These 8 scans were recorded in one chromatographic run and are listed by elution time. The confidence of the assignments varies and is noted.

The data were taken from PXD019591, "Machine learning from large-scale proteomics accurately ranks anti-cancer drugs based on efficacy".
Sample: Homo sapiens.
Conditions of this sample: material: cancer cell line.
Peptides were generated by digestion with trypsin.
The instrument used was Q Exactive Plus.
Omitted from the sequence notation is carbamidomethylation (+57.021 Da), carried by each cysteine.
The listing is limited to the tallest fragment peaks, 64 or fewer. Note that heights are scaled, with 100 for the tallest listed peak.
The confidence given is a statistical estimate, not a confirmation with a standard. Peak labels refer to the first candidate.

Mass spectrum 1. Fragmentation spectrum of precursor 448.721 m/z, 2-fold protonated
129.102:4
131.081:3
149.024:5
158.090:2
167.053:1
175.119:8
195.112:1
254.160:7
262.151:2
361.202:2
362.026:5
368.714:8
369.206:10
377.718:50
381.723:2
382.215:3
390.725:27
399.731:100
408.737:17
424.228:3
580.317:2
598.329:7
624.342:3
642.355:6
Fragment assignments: 158.090 = y1-NH3 | 175.119 = y1 | 254.160 = b2 | 262.151 = y2 | 399.731 = prec-H3PO4 2+ | 424.228 = b4-H3PO4 | 624.342 = b6-H3PO4 | 642.355 = y6-H3PO4
Suggested sequence: RPTS(+79.97)LSR [55%]; or RPT(+79.97)SLSR [30%]; or something else [15%]

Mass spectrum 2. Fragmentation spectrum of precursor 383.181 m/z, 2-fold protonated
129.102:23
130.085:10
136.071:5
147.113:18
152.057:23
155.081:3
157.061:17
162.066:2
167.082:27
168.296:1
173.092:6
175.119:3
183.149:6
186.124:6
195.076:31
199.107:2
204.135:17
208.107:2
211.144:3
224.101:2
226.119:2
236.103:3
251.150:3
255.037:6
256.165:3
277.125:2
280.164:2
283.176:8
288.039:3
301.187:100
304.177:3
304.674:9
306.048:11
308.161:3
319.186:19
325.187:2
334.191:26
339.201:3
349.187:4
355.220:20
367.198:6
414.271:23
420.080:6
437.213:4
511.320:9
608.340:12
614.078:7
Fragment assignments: 129.102 = y1-H2O | 130.085 = y1-NH3 | 147.113 = y1 | 155.081 = internal PG | 157.061 = b2-H3PO4 | 183.149 = internal PL-CO | 186.124 = y2-H2O | 204.135 = y2 | 211.144 = internal PL | 255.037 = b2 | 256.165 = y5 2+ | 283.176 = y3-H2O | 301.187 = y3 | 334.191 = prec-H3PO4 2+ | 367.198 = b4-H3PO4 | 414.271 = y4 | 511.320 = y5
Suggested sequence: SS(+79.97)PLPGK [85%]; or S(+79.97)SPLPGK [10%]

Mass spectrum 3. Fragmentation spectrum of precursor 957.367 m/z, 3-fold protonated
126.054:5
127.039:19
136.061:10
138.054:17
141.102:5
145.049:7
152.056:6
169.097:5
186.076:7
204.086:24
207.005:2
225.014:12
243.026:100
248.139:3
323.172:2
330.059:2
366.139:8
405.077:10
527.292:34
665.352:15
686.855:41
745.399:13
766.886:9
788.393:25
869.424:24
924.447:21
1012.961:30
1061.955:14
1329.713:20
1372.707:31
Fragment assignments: none made
Suggested sequence: no peptide assigned

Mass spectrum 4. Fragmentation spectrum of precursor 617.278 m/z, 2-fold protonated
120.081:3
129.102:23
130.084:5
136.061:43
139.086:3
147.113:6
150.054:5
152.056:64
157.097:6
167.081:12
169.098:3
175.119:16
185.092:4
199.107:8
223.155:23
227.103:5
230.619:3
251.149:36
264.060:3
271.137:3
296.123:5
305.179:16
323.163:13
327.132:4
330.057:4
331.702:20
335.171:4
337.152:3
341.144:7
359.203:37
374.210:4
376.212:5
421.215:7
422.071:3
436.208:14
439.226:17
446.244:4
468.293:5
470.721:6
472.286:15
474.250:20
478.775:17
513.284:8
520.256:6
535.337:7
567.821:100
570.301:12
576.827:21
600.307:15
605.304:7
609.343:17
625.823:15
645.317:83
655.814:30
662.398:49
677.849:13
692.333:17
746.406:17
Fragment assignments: none made
Suggested sequence: no peptide assigned

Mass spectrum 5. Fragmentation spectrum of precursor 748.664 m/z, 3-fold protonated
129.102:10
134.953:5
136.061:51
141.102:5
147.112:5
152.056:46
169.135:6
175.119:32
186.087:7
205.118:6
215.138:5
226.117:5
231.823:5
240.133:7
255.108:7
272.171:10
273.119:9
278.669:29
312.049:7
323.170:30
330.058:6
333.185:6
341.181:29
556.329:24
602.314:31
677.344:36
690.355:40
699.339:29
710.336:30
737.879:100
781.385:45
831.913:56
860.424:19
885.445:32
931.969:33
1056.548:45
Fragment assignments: none made
Suggested sequence: unidentified

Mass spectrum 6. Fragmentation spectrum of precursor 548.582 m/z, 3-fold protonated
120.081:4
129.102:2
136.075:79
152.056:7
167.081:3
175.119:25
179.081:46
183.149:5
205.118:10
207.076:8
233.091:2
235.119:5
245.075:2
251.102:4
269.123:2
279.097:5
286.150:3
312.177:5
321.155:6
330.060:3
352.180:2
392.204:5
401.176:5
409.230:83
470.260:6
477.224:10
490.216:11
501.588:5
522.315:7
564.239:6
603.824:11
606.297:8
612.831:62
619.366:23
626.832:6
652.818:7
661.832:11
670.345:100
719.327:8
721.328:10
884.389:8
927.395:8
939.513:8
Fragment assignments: none made
Suggested sequence: no reliable match

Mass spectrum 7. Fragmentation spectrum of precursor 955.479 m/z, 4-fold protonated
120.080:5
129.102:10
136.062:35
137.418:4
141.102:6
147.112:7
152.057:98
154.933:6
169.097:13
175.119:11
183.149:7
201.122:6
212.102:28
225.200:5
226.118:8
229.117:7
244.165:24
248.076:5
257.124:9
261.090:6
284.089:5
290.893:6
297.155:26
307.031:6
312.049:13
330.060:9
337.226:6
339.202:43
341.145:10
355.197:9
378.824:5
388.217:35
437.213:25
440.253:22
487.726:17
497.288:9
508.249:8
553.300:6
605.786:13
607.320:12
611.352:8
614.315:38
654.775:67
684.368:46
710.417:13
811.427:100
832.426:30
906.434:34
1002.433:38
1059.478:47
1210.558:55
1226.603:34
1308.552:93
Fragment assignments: 129.102 = y1-H2O | 147.112 = y1 | 226.118 = internal PGA | 244.165 = y2 | 297.155 = internal PAQ | 337.226 = b3-H2O | 339.202 = internal PLQ | 355.197 = y3-NH3 | 437.213 = internal PGAPN | 508.249 = internal PNPAQ | 605.786 = y12-H3PO4 2+ | 607.320 = internal PNPAQV | 611.352 = b5 | 654.775 = y12 2+ | 684.368 = y6 | 710.417 = b6 | 1210.558 = y12-H3PO4 | 1308.552 = y12
Suggested sequence: LIQQQVVTTASAPLQTPGAPNPAQVPASSDS(+79.97)PSQQPK [40%]; or LIQQQVVTTASAPLQTPGAPNPAQVPASS(+79.97)DSPSQQPK [10%]; or LIQQQVVTTASAPLQTPGAPNPAQVPAS(+79.97)SDSPSQQPK [10%]; or something else [40%]

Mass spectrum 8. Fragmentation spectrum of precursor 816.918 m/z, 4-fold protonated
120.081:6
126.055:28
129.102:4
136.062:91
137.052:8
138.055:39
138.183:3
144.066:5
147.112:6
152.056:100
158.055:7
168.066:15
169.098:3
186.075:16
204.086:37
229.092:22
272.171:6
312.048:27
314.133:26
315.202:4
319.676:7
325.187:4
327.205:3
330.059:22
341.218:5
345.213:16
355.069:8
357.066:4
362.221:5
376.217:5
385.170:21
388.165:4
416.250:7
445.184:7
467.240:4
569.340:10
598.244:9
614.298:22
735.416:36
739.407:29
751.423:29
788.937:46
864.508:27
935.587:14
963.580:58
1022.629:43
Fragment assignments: none made
Suggested sequence: unassigned